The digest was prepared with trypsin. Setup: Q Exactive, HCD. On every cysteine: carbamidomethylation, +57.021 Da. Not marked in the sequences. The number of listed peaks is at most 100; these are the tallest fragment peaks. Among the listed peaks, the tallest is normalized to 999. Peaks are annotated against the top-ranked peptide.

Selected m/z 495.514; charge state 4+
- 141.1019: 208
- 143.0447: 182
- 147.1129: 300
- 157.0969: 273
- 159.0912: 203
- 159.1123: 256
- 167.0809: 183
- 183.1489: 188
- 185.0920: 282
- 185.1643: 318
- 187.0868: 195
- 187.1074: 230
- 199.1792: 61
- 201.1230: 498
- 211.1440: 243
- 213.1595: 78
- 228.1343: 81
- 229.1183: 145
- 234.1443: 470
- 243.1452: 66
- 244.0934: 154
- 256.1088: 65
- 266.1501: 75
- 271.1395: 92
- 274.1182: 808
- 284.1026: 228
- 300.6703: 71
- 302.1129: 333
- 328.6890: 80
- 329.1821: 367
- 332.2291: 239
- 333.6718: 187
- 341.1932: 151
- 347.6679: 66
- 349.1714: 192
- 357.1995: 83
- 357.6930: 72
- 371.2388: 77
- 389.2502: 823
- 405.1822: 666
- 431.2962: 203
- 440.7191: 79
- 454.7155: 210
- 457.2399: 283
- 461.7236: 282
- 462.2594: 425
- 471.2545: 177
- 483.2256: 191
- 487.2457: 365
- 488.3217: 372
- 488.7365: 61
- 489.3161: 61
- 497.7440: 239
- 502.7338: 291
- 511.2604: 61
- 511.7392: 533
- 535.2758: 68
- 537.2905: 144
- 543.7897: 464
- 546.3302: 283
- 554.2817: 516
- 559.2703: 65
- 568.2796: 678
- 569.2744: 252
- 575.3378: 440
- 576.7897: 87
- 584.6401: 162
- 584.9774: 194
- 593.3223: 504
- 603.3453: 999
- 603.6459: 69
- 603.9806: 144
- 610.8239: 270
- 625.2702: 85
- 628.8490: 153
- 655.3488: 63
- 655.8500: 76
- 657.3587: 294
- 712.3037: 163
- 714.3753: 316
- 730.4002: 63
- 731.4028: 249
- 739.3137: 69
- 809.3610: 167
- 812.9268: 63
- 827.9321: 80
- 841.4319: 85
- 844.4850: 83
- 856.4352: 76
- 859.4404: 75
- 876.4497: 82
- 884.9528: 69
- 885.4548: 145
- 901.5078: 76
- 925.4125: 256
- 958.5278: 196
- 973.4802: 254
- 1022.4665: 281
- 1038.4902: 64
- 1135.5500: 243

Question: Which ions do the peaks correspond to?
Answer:
147.1129  y1 +K
389.2502  y2 +K(gg)
488.3217  y3 +V
603.3453  y4 +D
731.4028  y5 +Q
844.4850  y6 +L
901.5078  y7 +G
958.5278  y8 +G
655.3488  y11^2 +HDV
841.4319  y14^2 +VSW
884.9528  y15^2 +S
211.1440  b2 +IP
461.7236  b8^2
511.2604  b9^2 +V
1135.5500  b11 +GG
568.2796  b11^2
371.2388  y2-H2O
714.3753  y5-NH3
357.1995  y5-H2O^2
357.6930  y5-NH3^2
471.2545  y8-NH3^2
559.2703  b11-H2O^2
183.1489  a2
228.1343  internal GGL
457.2399  internal DVK(gg)
159.0912  Imm-W
655.8500  y11^2+i
885.4548  y15^2+i

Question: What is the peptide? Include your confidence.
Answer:
- IPSVSWHDVGGLQDVK(gg)K, 99%

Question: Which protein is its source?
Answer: Peroxisomal ATPase PEX6 (Pex6, Q99LC9), residues 700 to 716.